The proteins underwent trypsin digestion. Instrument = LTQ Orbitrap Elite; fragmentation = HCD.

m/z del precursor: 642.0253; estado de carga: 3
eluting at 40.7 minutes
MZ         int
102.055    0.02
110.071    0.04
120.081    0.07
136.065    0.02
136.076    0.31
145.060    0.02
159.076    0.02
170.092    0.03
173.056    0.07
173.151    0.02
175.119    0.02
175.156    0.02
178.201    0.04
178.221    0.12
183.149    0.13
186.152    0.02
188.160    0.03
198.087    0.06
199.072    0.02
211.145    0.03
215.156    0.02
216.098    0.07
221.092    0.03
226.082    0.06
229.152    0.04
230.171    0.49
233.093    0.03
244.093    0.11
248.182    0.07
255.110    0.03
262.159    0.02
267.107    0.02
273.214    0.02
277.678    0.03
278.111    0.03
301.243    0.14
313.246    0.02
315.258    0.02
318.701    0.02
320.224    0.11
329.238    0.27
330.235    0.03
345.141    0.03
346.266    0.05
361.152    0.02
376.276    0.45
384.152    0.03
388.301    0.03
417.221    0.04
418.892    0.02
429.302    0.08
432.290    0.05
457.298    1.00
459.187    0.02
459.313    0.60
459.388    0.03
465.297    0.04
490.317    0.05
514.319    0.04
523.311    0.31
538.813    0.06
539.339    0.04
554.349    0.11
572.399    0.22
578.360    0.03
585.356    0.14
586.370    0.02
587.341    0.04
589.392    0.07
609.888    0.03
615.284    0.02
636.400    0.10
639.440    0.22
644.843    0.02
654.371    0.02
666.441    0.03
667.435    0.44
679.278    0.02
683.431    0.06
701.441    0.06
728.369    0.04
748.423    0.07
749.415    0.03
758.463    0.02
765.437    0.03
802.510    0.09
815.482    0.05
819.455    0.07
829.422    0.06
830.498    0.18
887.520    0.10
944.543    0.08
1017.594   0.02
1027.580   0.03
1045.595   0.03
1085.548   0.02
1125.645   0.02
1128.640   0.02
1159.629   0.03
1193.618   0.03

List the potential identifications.
[+229.1629]-VQPIYGGTNEIM[+15.9949]K[+229.1629]
Posterior probability: 99%
Competing matches: n/a

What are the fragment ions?
imm(E) 102.055 | imm(Y) 136.076 | internal GT 159.076 | internal PI-CO 183.149 | internal TN-H2O 198.087 | internal PI 211.145 | internal TN 216.098 | internal YG 221.092 | internal NE-H2O 226.082 | whole tag 230.171 | internal NE 244.093 | y2++ 262.159 | a1 301.243 | y3++ 318.701 | b1 329.238 | internal TNE 345.141 | y1 376.276 | a2 429.302 | b2 457.298 | y2-CH4SO 459.313 | y2 523.311 | b3 554.349 | y3-CH4SO 572.399 | y3 636.400 | a4 639.440 | b4 667.435 | y4-CH4SO 701.441 | y4 765.437 | y5-CH4SO 815.482 | b5 830.498 | b6 887.520 | b7 944.543 | a8 1017.594 | b8-H2O 1027.580 | b8 1045.595 | b9 1159.629

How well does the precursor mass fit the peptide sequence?
Calculated m/z 642.0253 implies an error of 0.0 ppm.

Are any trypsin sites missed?
No.